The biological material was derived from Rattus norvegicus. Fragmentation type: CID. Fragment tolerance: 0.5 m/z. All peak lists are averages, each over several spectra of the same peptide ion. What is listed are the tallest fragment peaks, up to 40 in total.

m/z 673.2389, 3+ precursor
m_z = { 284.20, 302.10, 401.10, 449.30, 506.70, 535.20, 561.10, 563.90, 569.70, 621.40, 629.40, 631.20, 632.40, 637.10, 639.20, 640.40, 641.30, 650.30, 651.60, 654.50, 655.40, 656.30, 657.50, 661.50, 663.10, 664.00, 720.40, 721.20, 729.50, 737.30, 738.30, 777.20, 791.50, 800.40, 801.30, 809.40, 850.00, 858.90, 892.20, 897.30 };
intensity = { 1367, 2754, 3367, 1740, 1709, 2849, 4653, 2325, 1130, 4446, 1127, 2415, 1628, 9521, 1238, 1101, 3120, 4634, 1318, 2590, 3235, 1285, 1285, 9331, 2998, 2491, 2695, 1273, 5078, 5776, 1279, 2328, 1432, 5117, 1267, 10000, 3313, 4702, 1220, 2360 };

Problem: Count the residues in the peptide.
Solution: 17 residues long.

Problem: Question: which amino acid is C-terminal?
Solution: Lysine [K].

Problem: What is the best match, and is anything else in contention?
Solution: DWVC[Carbamidomethyl]DTDNDC[Carbamidomethyl]SDGSDEK
Probability: 99%

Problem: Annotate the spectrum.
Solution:
302.10 b2
401.10 b3
449.30 y8^2+
506.70 y9^2+
535.20 y5
561.10 b4 or b9^2+
563.90 y10^2+
621.40 y11^2+
641.30 b10^2+
650.30 y6
729.50 y13^2+
737.30 y7
738.30 y7 iso1
777.20 b6
809.40 y14^2+
858.90 y15^2+
892.20 b7
897.30 y8